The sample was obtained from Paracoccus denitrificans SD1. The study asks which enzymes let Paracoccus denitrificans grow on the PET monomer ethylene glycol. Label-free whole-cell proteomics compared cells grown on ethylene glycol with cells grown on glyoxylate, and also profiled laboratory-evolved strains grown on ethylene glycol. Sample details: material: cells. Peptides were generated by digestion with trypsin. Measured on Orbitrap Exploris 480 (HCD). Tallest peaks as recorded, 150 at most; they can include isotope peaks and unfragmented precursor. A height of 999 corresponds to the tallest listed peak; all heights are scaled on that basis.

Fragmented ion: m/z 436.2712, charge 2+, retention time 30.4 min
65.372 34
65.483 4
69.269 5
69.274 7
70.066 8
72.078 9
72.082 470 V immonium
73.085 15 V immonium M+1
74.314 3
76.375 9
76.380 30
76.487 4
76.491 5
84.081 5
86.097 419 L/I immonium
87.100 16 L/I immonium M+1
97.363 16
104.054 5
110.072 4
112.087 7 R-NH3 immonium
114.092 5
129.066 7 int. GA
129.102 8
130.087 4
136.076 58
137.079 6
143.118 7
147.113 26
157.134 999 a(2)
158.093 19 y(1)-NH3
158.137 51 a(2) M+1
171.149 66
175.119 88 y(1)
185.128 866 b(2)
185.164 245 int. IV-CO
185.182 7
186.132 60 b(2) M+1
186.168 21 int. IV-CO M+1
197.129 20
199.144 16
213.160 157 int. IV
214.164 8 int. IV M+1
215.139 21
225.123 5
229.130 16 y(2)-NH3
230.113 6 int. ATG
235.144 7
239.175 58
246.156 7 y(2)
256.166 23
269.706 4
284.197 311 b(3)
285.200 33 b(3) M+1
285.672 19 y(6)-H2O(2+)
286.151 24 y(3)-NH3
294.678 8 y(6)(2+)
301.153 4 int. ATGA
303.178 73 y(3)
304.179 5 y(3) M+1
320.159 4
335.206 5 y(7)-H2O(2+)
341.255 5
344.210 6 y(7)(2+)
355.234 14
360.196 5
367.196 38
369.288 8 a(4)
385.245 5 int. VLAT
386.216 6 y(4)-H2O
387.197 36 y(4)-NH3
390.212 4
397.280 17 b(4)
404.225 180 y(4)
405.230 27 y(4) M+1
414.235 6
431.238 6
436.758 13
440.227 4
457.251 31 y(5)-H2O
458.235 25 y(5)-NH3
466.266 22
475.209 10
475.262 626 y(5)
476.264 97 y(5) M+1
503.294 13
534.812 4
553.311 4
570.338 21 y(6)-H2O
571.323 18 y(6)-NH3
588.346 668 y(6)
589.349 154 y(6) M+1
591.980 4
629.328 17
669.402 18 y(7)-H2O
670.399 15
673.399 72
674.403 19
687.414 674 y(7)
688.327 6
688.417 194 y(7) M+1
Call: AIVLATGAR
Confidence: 0.99
Alternatives: none close
Elemental formula: C38H70N12O11
Theoretical neutral mass: 870.5287 Da
Precursor error: -1.0 ppm
Protein: Dihydrolipoyl dehydrogenase (Pden_0611, A1AZM9)
Protein positions: 137-145
Taxon: Paracoccus denitrificans